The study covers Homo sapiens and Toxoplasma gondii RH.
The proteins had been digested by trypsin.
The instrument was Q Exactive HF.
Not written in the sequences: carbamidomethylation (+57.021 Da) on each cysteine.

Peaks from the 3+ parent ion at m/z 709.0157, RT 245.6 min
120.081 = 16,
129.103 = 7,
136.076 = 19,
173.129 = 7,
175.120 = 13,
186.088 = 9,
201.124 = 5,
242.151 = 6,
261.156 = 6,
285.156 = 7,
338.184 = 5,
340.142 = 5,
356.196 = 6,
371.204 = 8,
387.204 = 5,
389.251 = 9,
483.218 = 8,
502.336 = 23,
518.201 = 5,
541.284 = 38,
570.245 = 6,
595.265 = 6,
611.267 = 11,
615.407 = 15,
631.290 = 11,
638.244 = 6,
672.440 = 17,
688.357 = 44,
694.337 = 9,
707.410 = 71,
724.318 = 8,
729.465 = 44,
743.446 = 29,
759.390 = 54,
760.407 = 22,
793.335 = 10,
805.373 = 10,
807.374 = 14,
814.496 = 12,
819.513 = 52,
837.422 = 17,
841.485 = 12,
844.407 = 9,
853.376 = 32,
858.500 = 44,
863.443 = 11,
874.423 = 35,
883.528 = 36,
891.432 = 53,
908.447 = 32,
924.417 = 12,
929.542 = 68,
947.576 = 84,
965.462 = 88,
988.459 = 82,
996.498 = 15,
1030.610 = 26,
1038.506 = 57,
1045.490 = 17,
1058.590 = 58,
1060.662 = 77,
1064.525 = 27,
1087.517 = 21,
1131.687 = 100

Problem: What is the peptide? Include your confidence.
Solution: KFANLADMFVNDAFGTAHR [0.99]

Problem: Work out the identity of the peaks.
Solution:
- 988.46: y9
- 1038.51: b9
- 759.39: y7
- 891.43: b8
- 688.36: y6
- 541.28: y5
- 874.42: y8
- 760.41: b7
- 1087.52: y10
- 120.08: immonium F
- 175.12: y1
- 863.44: a8

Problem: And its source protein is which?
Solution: Phosphoglycerate kinase (TGVEG_222020, V4ZCI3, Toxoplasma gondii), residues 325 to 343 (not unique: other genes encoding it, 1).

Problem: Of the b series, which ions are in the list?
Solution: b7, b8 and b9.